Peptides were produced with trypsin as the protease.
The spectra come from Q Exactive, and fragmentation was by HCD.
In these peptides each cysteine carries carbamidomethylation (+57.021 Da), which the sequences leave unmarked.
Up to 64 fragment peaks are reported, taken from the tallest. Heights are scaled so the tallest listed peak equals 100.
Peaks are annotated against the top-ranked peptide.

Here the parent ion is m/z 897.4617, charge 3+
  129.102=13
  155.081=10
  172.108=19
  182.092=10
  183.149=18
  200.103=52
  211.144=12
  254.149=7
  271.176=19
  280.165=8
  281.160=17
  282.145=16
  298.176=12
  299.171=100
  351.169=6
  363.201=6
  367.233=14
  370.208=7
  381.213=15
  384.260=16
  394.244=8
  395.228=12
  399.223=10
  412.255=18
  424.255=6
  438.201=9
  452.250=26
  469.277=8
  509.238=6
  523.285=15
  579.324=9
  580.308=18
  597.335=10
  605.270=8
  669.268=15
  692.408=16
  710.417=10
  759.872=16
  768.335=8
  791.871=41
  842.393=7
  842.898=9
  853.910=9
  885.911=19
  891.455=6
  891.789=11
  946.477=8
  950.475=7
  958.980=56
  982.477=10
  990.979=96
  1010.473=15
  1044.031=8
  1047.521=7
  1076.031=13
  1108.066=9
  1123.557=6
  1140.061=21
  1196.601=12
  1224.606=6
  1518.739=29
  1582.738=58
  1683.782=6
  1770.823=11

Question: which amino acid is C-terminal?
Lysine (K).

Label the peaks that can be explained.
129.102 [y1-H2O+], 172.108 [a2+], 182.092 [b2-H2O+], 183.149 [int. LP-CO], 200.103 [b2+], 211.144 [int. LP], 271.176 [a3+], 280.165 [int. PIS-H2O], 281.160 [b3-H2O+], 282.145 [b3-NH3+], 298.176 [int. PIS], 299.171 [b3+], 351.169 [y3+], 384.260 [a4+], 394.244 [b4-H2O+], 395.228 [b4-NH3+], 399.223 [int. PIST], 412.255 [b4+], 438.201 [y4+], 452.250 [b5-NH3+], 469.277 [b5+], 509.238 [y5+], 523.285 [b6-NH3+], 579.324 [b7-H2O+], 580.308 [b7-NH3+], 597.335 [b7+], 605.270 [y6-CH4SO+], 669.268 [y6+], 692.408 [b8-H2O+], 710.417 [b8+], 759.872 [y14-CH4SO++], 768.335 [y7+], 791.871 [y14++], 842.393 [y15++], 842.898 [y15++ isotope], 853.910 [y16-CH4SO++], 885.911 [y16++], 891.455 [precursor-H2O+++], 891.789 [precursor-NH3+++], 946.477 [y9-CH4SO+], 958.980 [y18-CH4SO++], 990.979 [y18++], 1010.473 [y9+], 1044.031 [y20-CH4SO++], 1047.521 [y19++], 1076.031 [y20++], 1108.066 [y22-CH4SO++], 1123.557 [y10+], 1140.061 [y22++], 1196.601 [y23++], 1224.606 [y11+], 1518.739 [y14-CH4SO+], 1582.738 [y14+], 1683.782 [y15+], 1770.823 [y16+]

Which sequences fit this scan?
{"QAVLGAGLPISTPCTTINKVCASGM[+15.9949]K": "confident"}

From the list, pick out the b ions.
b2, b3, b4, b5, b7 and b8.

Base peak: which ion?
Peak at m/z 299.171, assigned b3+: the first 3 residues (QAV), charge 1+.

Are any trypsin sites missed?
1 (after K19).

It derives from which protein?
Acetyl-CoA acetyltransferase, mitochondrial (ACAT1, P24752), residues 106 to 131.